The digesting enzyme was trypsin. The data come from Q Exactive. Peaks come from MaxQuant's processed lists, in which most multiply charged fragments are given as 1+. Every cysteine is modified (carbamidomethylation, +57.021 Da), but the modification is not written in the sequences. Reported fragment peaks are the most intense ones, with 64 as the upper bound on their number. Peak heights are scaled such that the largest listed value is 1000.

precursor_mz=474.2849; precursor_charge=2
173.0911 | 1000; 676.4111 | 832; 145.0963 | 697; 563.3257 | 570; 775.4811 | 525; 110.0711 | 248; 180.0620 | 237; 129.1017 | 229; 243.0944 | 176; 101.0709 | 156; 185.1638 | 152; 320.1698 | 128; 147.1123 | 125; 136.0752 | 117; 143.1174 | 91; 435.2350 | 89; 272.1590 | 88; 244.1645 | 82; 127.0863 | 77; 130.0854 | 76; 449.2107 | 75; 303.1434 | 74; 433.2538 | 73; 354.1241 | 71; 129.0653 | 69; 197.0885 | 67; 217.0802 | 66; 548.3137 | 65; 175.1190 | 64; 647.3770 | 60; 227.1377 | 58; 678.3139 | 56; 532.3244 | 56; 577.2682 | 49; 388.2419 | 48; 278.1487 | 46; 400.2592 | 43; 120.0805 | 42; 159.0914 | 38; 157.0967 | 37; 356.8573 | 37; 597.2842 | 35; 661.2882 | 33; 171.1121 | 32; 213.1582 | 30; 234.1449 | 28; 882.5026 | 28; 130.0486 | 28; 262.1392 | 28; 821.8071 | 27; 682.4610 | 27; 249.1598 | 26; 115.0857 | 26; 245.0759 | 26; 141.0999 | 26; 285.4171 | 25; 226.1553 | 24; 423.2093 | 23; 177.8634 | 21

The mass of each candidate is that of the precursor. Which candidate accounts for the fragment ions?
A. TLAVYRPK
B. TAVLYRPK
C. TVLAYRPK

Option B: TAVLYRPK.

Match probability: 0.90
Fragment annotation: [(129.1017, "y1-H2O"), (130.0854, "y1-NH3"), (136.0752, "Imm-Y"), (143.1174, "int AV-CO"), (145.0963, "a2"), (147.1123, "y1"), (171.1121, "int AV"), (173.0911, "b2"), (185.1638, "int VL-CO"), (213.1582, "int VL"), (226.1553, "y2-H2O"), (227.1377, "y2-NH3"), (244.1645, "y2"), (272.1590, "b3"), (320.1698, "int YR"), (388.2419, "y6++"), (400.2592, "y3"), (433.2538, "int LYR"), (532.3244, "int VLYR"), (563.3257, "y4"), (676.4111, "y5"), (775.4811, "y6")]